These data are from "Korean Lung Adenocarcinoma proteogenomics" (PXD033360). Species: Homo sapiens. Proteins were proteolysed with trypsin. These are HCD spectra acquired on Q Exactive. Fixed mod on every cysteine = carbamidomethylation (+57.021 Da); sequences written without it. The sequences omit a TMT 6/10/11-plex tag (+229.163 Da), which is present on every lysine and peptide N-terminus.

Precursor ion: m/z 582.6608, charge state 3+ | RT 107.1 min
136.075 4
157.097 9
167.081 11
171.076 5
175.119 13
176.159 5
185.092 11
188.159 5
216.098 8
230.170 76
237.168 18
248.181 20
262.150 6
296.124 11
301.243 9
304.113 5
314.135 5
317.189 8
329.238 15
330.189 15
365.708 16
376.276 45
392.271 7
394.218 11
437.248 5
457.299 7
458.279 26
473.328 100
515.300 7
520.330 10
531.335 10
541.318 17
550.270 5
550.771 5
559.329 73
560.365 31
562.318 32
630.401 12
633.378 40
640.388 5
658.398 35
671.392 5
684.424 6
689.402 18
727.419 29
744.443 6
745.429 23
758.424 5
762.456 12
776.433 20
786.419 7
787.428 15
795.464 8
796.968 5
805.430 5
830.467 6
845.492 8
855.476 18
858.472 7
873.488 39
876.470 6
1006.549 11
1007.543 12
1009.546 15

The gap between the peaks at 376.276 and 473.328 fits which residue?
The residue matching the gap of 97.052 is proline (P), residue mass 97.053.

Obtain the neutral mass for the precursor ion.
Using (m/z − 1.00728) × 3, the mass is 1744.961 Da.

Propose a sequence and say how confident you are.
VETVSQPSESPK, 99%

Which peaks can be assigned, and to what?
y2 473.328; whole tag 230.170; b3 559.329; y1 376.276; b6 873.488; b4 658.398; y3 560.365; b5-H2O 727.419; b2 458.279; b5 745.429; y5 776.433; b6-H2O 855.476; y2++ 237.168; y4 689.402; b3-H2O 541.318; b1 329.238; a4 630.401; PS internal 185.092; PS-H2O internal 167.081; PSE-H2O internal 296.124; a3 531.335; PS-CO internal 157.097; a1 301.243; SQ internal 216.098; a6 845.492; y4-H2O 671.392; b4-H2O 640.388; PSE internal 314.135; y5-H2O 758.424; SES internal 304.113; y6++ 437.248

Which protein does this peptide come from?
Protein SCAF11 (SCAF11, Q99590), residues 767 to 778.